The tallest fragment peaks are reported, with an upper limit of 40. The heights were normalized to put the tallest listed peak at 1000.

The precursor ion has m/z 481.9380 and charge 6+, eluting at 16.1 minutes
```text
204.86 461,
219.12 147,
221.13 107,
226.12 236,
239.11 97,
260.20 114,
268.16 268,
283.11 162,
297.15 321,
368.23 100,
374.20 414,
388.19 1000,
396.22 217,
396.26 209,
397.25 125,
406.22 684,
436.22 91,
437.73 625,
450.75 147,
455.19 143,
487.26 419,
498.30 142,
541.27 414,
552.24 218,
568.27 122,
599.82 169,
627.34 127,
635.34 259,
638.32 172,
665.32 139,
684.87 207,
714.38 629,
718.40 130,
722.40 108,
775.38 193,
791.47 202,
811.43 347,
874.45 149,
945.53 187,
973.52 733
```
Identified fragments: [(260.20, "y2 +IK"), (397.25, "y3 +H"), (498.30, "y4 +T"), (627.34, "y5 +E"), (714.38, "y6 +S"), (811.43, "y7 +P"), (406.22, "y7^2"), (541.27, "b5"), (638.32, "b6 +P"), (775.38, "b7 +H"), (388.19, "b7^2"), (874.45, "b8 +V"), (437.73, "b8^2"), (973.52, "b9 +V"), (487.26, "b9^2"), (599.82, "b11^2 +PQ"), (635.34, "b12^2 +A"), (684.87, "b13^2 +V"), (945.53, "a9"), (722.40, "p^4"), (226.12, "internal-PQ"), (239.11, "internal-TH"), (268.16, "internal-PAV"), (297.15, "internal-PQA"), (396.22, "internal-VPQA"), (396.26, "internal-AVKP"), (455.19, "internal-SETH"), (552.24, "internal-PSETH"), (665.32, "internal-PSETHI")]
Proposed peptide: RPASEPHVVPQAVKPAVIQAPSETHIK (0.99)
Mods: none
Calculated mass: 2885.5876 Da
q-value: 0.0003
Source protein: Titin (Ttn, A2ASS6)
Neutral mass: 2885.584 Da

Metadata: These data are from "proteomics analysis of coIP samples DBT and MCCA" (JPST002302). The sample was sourced from Mus musculus. The sample: genotype: wild type; treatment: anti-DBT antibody pull-down. The enzyme used for digestion was trypsin. Instrument and fragmentation method: Q Exactive, HCD.